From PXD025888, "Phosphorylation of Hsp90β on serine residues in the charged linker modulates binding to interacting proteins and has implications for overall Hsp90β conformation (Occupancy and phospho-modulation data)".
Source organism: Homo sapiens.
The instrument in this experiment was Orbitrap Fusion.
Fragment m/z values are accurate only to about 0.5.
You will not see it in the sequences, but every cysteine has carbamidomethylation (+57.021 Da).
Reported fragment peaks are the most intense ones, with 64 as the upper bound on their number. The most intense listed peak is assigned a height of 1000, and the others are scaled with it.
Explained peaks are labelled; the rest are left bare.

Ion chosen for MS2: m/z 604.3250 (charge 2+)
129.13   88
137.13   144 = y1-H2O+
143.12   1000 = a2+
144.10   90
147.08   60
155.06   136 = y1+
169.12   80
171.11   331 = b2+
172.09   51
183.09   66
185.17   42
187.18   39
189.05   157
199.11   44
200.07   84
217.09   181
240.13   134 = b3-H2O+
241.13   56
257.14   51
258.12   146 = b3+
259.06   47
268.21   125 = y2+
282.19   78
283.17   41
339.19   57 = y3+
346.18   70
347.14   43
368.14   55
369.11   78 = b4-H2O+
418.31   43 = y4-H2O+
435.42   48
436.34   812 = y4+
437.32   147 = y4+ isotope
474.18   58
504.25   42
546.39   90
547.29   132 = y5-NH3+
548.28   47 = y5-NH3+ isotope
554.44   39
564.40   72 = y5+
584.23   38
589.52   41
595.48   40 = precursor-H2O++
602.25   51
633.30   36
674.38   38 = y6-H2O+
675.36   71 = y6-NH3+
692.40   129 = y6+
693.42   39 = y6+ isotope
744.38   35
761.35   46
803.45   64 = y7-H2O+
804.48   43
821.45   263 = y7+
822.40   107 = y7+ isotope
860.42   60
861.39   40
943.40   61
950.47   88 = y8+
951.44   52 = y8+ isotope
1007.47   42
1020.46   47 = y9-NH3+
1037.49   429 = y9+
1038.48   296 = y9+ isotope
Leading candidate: AVSEEQQPALK[+8.0142], firm
Error: +1.6 ppm | Intensity explained: 70% | Backbone bonds with an ion: 9 of 10 | Order not shown by the fragments: A1-V2